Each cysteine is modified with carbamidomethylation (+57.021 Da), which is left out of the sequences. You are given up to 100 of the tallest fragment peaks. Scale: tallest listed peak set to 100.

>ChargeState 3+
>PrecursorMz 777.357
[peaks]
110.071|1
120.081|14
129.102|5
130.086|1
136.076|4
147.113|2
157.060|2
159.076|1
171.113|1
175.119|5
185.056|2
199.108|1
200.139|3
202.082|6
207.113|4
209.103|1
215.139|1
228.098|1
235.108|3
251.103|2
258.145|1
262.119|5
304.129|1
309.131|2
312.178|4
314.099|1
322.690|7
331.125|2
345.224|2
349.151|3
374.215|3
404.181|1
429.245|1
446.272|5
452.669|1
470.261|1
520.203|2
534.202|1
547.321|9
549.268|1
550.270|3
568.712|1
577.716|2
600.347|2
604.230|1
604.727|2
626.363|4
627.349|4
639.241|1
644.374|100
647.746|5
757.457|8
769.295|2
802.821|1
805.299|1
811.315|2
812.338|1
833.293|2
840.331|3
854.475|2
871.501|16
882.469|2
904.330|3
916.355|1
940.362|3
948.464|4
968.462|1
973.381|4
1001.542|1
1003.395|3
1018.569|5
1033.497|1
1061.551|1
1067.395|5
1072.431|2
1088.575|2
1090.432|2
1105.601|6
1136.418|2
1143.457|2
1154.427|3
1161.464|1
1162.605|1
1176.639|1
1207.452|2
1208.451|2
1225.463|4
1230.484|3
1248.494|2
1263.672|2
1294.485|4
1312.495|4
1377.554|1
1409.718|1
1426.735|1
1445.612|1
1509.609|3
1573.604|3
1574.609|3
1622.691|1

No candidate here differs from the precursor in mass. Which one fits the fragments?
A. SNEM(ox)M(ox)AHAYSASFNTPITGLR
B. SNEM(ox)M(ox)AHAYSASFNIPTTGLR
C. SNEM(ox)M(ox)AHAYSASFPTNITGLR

Option: B; peptide: SNEM(ox)M(ox)AHAYSASFNIPTTGLR. b and y ions with a match: 22 for A, 25 for B and 20 for C.

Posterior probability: 99%
Fragment matches: immonium H 110.07 | immonium F 120.08 | immonium Y 136.08 | int. SA 159.08 | int. GL 171.11 | y1 175.12 | b2-17 185.06 | int. PT 199.11 | b2 202.08 | int. AY-28 207.11 | int. AH 209.10 | int. AY 235.11 | int. YS 251.10 | int. FN 262.12 | b3-17 314.10 | y6(2+) 322.69 | b3 331.13 | y3 345.22 | int. SFN 349.15 | y4-17 429.25 | y4 446.27 | b8(2+) 452.67 | int. PTTGL 470.26 | b9(2+) 534.20 | y5 547.32 | b10-18(2+) 568.71 | b10(2+) 577.72 | b11-18(2+) 604.23 | b11-17(2+) 604.73 | y6-18 626.36 | y6-17 627.35 | y6 644.37 | b12-18(2+) 647.75 | y7 757.46 | b7-64 769.30 | a7 805.30 | b7 833.29 | b8-64 840.33 | y8-17 854.48 | y8 871.50 | b8 904.33 | y9-17 1001.54 | b9-64 1003.40 | y9 1018.57 | b9 1067.40 | y10-17 1088.58 | b10-64 1090.43 | y10 1105.60 | b10-18 1136.42 | b10 1154.43 | b11-64 1161.46 | y11 1176.64 | b11-18 1207.45 | b11-18 iso1 1208.45 | b11 1225.46 | b12-64 1248.49 | y12 1263.67 | b12-18 1294.49 | b12 1312.50 | y13-17 1409.72 | y13 1426.74 | b14-64 1509.61 | b14 1573.60 | b14 iso1 1574.61 | b15-64 1622.69